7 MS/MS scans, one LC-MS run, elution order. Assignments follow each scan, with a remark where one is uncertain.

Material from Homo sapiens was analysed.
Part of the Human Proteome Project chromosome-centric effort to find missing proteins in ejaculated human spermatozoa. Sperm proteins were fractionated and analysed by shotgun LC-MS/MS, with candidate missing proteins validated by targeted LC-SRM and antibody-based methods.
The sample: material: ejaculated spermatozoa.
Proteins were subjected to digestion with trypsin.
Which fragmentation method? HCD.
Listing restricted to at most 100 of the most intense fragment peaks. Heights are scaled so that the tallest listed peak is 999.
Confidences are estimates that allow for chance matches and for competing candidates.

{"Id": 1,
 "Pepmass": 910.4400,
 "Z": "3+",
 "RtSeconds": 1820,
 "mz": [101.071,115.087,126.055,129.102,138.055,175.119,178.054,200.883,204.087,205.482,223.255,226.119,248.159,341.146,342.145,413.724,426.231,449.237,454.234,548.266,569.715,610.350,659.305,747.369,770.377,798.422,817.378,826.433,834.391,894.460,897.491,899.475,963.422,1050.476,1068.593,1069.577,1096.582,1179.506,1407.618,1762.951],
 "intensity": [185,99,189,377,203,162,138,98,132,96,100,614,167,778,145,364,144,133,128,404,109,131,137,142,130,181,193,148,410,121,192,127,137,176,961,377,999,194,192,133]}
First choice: QREELVAAAGAPQDLESESAQGNETK picked at isotope +1 (strong)
Fragment matches: 101.071: a1, 129.102: y1-H2O, 226.119: int(PQ), 248.159: y2, 341.146: int(PQD), 413.724: b7++, 449.237: b8++, 548.266: y5, 659.305: y6-NH3, 747.369: y7, 817.378: y8-NH3, 826.433: b7, 834.391: y8, 897.491: b8, 963.422: y9, 1050.476: y10, 1096.582: b11, 1179.506: y11, 1407.618: y13

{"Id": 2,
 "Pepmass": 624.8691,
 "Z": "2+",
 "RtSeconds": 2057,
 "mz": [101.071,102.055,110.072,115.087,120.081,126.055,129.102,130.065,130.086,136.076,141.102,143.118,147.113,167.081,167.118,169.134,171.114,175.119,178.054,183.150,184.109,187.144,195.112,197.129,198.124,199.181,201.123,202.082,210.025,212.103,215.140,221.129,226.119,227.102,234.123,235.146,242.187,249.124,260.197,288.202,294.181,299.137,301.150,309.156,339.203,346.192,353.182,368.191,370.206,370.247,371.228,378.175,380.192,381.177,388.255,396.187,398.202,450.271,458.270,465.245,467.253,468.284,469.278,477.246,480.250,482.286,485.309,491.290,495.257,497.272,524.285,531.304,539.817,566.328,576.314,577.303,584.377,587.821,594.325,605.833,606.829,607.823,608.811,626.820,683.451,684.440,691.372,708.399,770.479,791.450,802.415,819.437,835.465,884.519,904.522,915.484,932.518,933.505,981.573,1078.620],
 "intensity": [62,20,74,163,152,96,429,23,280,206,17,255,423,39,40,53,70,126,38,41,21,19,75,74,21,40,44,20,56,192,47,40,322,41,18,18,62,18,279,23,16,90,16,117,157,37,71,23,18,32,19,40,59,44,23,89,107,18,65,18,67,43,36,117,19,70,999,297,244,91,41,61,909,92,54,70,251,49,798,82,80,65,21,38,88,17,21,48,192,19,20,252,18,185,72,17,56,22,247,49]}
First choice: GLPPNSVVPQLK (very strong)
Fragment matches: 101.071: imm Q, 129.102: y1-H2O, 130.086: y1-NH3, 143.118: a2, 147.113: y1, 167.118: int(PP-CO), 169.134: int(VP-CO), 171.114: b2, 184.109: int(PN-CO), 195.112: int(PP), 197.129: int(VP), 198.124: int(PQ-CO), 202.082: int(NS), 212.103: int(PN), 226.119: int(PQ), 242.187: y2-H2O, 260.197: y2, 299.137: int(PNS), 301.150: int(NSV), 309.156: int(PPN), 339.203: int(PQL), 370.247: y3-H2O, 371.228: y3-NH3, 388.255: y3, 396.187: int(PPNS), 398.202: int(PNSV), 468.284: y4-NH3, 482.286: y9-H2O++, 485.309: y4, 491.290: y9++, 495.257: int(PPNSV), 497.272: int(PNSVV), 531.304: y10-NH3++, 539.817: y10++, 584.377: y5, 594.325: int(PPNSVV), 683.451: y6, 770.479: y7, 884.519: y8, 981.573: y9, 1078.620: y10

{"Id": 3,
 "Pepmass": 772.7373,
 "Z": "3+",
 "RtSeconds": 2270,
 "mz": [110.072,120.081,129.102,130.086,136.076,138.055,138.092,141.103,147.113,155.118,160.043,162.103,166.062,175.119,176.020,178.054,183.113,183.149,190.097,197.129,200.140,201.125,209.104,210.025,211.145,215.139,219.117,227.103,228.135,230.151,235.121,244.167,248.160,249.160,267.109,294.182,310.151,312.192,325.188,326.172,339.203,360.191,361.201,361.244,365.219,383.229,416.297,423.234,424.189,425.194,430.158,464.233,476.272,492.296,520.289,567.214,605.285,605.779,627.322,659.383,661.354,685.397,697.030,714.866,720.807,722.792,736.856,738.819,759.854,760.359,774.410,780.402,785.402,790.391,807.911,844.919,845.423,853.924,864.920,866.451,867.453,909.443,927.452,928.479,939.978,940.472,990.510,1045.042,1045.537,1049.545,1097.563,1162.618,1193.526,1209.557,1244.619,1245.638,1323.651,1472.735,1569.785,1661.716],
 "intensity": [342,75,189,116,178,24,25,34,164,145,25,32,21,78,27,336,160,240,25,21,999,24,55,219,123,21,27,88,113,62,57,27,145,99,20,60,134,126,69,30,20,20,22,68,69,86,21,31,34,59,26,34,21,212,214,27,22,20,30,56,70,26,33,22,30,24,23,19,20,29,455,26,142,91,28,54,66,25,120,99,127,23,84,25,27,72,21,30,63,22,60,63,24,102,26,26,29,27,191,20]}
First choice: NLPITAHPEVFGLHENADITK (very strong)
Fragment matches: 110.072: imm H, 120.081: imm F, 129.102: y1-H2O, 130.086: y1-NH3, 147.113: y1, 200.140: a2, 228.135: b2, 230.151: y2-H2O, 248.160: y2, 294.182: int(PIT-H2O), 310.151: int(TAH), 312.192: int(PIT), 325.188: b3, 326.172: int(PEV), 361.244: y3, 383.229: int(PITA), 423.234: int(ITAH), 430.158: int(ENAD), 464.233: y8++, 476.272: y4, 520.289: int(PITAH), 661.354: y6, 697.030: y19+++, 785.402: y14++, 790.391: y7, 844.919: y15-H2O++, 845.423: y15-NH3++, 853.924: y15++, 909.443: y8-H2O, 927.452: y8, 939.978: y17++, 1045.042: y19++, 1045.537: y19++ M+1, 1097.563: y10, 1244.619: y11, 1472.735: y13, 1569.785: y14

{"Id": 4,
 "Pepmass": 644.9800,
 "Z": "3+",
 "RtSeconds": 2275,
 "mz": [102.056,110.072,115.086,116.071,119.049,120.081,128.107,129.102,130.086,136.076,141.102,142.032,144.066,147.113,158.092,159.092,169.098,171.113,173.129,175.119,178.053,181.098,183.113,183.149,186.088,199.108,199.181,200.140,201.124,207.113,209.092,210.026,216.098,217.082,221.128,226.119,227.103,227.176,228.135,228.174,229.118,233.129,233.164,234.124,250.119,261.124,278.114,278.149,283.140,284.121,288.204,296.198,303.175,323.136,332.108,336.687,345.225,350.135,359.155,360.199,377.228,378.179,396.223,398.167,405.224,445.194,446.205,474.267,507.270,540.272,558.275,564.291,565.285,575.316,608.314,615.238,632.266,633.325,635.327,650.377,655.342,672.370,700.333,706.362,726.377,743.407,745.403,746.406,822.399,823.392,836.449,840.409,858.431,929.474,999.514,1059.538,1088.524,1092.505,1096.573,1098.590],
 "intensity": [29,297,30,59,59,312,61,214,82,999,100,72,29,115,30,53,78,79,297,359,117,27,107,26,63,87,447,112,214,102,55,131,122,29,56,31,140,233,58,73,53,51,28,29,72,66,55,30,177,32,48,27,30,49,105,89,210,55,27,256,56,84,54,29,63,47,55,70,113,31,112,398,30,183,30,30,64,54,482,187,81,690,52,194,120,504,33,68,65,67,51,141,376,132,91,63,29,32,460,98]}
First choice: LLSEDPANYADAPTEGIR picked at isotope +1 (moderate) / LLSEDPAN(+0.98)YADAPTEGIR (very weak)
The extra dalton could be deamidation or an isotope peak.
Fragment matches for the first candidate: 102.056: imm E, 136.076: imm Y, 158.092: y1-NH3, 175.119: y1, 199.181: a2, 227.176: b2, 283.140: int(PAN), 288.204: y2, 296.198: b3-H2O, 332.108: int(SED), 336.687: y6++, 345.225: y3, 350.135: int(YAD), 398.167: int(DPAN), 445.194: int(LSED), 446.205: int(PANY), 474.267: y4, 540.272: b5-H2O, 558.275: b5, 575.316: y5, 632.266: int(PANYAD), 672.370: y6, 726.377: b7, 743.407: y7, 822.399: b8-H2O, 823.392: b8-NH3, 840.409: b8, 858.431: y8, 929.474: y9

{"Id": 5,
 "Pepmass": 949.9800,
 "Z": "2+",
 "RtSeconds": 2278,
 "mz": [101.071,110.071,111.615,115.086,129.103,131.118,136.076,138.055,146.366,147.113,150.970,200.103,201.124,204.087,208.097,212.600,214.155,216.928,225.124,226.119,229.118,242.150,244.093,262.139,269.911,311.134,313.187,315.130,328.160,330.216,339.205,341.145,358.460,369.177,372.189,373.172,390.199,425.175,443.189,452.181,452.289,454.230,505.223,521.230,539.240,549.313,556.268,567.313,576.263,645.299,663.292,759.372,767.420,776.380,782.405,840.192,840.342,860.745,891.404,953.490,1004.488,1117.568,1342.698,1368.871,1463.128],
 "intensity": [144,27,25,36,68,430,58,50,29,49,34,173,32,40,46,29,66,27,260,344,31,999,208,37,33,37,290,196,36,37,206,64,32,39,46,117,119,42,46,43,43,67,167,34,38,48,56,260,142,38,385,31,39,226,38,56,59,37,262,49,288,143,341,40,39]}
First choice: LQAQDPQILDISADQDK picked at isotope +1 (strong)
Fragment matches: 101.071: imm Q, 129.103: y1-H2O, 147.113: y1, 200.103: int(QA), 201.124: int(IS), 214.155: a2, 225.124: b2-NH3, 226.119: int(PQ), 229.118: int(LD), 242.150: b2, 244.093: int(QD), 262.139: y2, 313.187: b3, 315.130: int(AQD), 328.160: int(QAQ), 339.205: int(PQI), 341.145: int(QDP), 372.189: y3-H2O, 373.172: y3-NH3, 390.199: y3, 443.189: int(QAQD), 452.289: int(PQIL), 454.230: int(DPQI), 505.223: y4, 539.240: b5-NH3, 556.268: b5, 567.313: int(PQILD), 576.263: y5, 663.292: y6, 776.380: y7, 891.404: y8, 1004.488: y9, 1117.568: y10, 1342.698: y12

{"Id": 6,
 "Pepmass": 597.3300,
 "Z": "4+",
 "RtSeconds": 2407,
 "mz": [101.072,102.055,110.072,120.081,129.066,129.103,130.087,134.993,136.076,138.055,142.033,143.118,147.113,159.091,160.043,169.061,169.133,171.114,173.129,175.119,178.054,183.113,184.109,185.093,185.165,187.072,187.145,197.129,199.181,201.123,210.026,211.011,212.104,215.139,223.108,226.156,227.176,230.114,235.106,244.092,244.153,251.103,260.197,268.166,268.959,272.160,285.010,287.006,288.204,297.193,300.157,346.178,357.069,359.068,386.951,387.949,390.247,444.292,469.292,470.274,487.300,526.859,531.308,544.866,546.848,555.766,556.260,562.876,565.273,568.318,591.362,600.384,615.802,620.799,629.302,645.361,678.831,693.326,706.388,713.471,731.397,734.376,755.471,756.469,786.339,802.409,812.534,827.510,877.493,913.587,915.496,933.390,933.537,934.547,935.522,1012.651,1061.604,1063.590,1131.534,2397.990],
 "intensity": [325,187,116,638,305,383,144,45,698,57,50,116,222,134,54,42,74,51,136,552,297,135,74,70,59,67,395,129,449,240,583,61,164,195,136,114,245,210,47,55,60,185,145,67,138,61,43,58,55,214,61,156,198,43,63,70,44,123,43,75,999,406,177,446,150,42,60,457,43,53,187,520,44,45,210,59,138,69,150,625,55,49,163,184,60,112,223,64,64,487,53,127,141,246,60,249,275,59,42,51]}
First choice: AGTLSTTGHSTNFVVTVLLPSKR (strong)
Fragment matches: 101.072: a2, 110.072: imm H, 120.081: imm F, 129.066: b2, 175.119: y1, 212.104: b3-H2O, 230.114: b3, 244.153: y4++, 272.160: int(GTL), 390.247: y3, 469.292: y4-H2O, 470.274: y4-NH3, 487.300: y4, 555.766: b12-H2O++, 556.260: b12-NH3++, 600.384: y5, 629.302: b13-H2O++, 678.831: b14-H2O++, 713.471: y6, 812.534: y7, 913.587: y8, 1012.651: y9

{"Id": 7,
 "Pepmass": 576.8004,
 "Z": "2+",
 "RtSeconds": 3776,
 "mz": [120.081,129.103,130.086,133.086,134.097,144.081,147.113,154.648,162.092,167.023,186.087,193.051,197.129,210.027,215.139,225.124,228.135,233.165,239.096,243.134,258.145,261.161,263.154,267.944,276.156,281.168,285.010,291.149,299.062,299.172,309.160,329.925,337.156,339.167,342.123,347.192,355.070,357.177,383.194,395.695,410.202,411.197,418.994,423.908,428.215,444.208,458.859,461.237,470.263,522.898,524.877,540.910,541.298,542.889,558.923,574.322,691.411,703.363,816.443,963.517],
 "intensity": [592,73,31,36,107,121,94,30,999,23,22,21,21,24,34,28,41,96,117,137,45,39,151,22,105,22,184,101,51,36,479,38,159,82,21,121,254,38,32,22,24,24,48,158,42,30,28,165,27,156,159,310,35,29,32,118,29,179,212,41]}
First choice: (+42.01)-FFLELNAEK (very strong)
Fragment matches: 120.081: imm F, 129.103: y1-H2O, 130.086: y1-NH3, 147.113: y1, 162.092: a1, 186.087: int(NA), 215.139: int(LE-CO), 225.124: int(LE-H2O), 228.135: int(LN), 233.165: int(FL-CO), 243.134: int(LE), 258.145: y2-H2O, 261.161: int(FL), 276.156: y2, 299.172: int(LNA), 309.160: a2, 337.156: b2, 339.167: int(ELN-H2O), 347.192: y3, 357.177: int(ELN), 428.215: int(ELNA), 444.208: y4-NH3, 461.237: y4, 470.263: int(LELN), 574.322: y5, 703.363: y6, 816.443: y7, 963.517: y8